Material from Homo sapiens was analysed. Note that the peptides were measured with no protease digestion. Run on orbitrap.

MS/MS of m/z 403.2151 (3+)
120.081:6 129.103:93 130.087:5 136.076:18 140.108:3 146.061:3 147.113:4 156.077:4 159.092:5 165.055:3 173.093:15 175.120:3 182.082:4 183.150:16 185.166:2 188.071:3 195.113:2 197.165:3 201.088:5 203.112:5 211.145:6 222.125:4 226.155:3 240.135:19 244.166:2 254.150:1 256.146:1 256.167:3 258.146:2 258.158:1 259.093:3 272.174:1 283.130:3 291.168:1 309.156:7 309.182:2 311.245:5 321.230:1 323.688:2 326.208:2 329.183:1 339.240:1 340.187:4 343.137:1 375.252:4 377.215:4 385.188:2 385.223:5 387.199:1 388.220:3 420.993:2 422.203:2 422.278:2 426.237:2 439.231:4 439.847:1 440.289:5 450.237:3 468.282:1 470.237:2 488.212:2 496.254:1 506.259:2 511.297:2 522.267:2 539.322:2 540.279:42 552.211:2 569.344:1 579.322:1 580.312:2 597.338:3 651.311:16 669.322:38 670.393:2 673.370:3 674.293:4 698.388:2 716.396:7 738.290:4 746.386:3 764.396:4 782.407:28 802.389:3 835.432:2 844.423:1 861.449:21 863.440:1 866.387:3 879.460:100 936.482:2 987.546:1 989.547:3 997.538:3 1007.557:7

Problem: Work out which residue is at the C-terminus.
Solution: It is tyrosine (Y).

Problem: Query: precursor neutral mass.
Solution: Take the m/z, subtract 1.00728, multiply what remains by 3, and you get 1206.623 Da.

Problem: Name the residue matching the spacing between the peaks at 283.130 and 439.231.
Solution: The residue mass of arginine (R) is 156.101, which matches the gap of 156.101.

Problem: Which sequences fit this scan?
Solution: AEKPLETRTY (high)

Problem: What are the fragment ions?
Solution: y(1) (182.082) | y(2) (283.130) | y(3) (439.231) | y(4) (540.279) | y(5) (669.322) | y(6) (782.407) | y(7) (879.460) | y(8) (1007.557) | b(2) (201.088) | b(3) (329.183) | b(4) (426.237) | b(5) (539.322) | y(3)-NH3 (422.203) | y(4)-H2O (522.267) | y(5)-H2O (651.311) | y(6)-H2O (764.396) | y(7)-H2O (861.449) | y(8)-H2O (989.547) | a(2) (173.093) | int PL-CO (183.150) | int PL (211.145) | int KP (226.155) | int EK-H2O (240.135) | int EK (258.146) | int TR (258.158) | int KPL (339.240) | int PLE (340.187) | int ETR (387.199) | int EKPL (468.282) | int PLETR (597.338) | int PLETRT (698.388) | imm(Y) (136.076)

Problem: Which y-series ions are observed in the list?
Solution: y1, y2, y3, y4, y5, y6, y7 and y8.

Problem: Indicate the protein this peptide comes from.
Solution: AMP deaminase 2 (AMPD2, Q01433), residues 220 to 229.

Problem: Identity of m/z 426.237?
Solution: At m/z 426.237 the ion is b(4), which denotes the first 4 residues (AEKP), charge 1+.

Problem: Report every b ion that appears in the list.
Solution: b2, b3, b4 and b5.